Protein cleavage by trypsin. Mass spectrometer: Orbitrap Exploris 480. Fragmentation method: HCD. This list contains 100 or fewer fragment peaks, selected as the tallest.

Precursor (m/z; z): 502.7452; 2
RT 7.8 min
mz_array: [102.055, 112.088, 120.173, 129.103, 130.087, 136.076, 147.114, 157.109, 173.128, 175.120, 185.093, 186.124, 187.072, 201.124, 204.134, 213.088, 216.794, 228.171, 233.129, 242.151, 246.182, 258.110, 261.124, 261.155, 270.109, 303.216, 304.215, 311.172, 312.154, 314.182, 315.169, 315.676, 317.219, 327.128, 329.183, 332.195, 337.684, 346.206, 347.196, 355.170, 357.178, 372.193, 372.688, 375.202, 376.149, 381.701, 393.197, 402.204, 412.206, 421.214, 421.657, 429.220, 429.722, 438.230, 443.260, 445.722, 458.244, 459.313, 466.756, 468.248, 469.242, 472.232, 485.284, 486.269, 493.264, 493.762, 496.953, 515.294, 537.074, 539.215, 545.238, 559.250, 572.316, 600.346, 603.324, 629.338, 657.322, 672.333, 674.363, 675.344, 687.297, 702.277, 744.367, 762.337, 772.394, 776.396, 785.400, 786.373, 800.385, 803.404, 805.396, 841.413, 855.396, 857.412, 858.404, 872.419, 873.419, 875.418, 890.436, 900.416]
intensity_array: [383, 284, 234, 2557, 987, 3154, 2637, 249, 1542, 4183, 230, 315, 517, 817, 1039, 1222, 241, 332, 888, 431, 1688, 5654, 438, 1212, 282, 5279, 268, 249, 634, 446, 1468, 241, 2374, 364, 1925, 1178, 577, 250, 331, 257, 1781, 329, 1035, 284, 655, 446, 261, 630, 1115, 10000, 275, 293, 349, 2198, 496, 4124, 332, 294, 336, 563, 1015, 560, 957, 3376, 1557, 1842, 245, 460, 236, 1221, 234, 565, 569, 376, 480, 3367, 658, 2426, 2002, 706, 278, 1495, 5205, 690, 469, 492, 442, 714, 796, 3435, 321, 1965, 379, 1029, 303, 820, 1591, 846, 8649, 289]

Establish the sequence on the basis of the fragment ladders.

At charge 2+, a precursor m/z of 502.7452 gives a neutral mass of 1003.476 Da.

y ladder from the C-terminus, baseline water + proton = 19.018:
y1 175.120: +156.102 = R
y2 303.216: +128.096 = K
y4 515.294: +212.078 = possibly D + P (order not shown)
y5 572.316: +57.022 = G
y6 629.338: +57.022 = G
y7 744.367: +115.029 = D
y8 841.413: +97.046 = P
Step from the last y ion to MH+: 163.07 = Y

Series: b; read from: N-terminus; start: a proton (1.007):
b2 261.124: +260.117 = possibly L/I + M(+15.99), or P + Y (order not shown)
b3 376.149: +115.025 = D
b(n) 702.277: +326.128 = maybe Y + Y
From: last b ion; to: whole peptide (MH+ - H2O); difference: 284.20 = possibly K + R (order not shown)

Combined: YPDGG<212.078>KR. These steps give only the mass of each gap.

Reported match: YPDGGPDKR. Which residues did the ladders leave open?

- PD: calculated 212.080, observed 212.078
Whole peptide: calculated 1003.472 Da, measured 1003.476.

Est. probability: 0.99
Peak assignments:
- 112.088: imm. R-NH3
- 136.076: imm. Y
- 157.109: y1-H2O
- 175.120: y1
- 233.129: a2
- 261.124: b2
- 270.109: internal PDG
- 303.216: y2
- 315.169: y6 2+
- 372.688: y7 2+
- 376.149: b3
- 412.206: y8-H2O 2+
- 421.214: y8 2+
- 515.294: y4
- 539.215: internal PDGGPD
- 572.316: y5
- 629.338: y6
- 702.277: b7
- 744.367: y7
- 841.413: y8
Further peaks fit a co-eluting peptide: GGSEAINSNR, 2+, precursor 502.74. Ions: y5 603.324, y6 674.363, y7 803.404, y8 890.436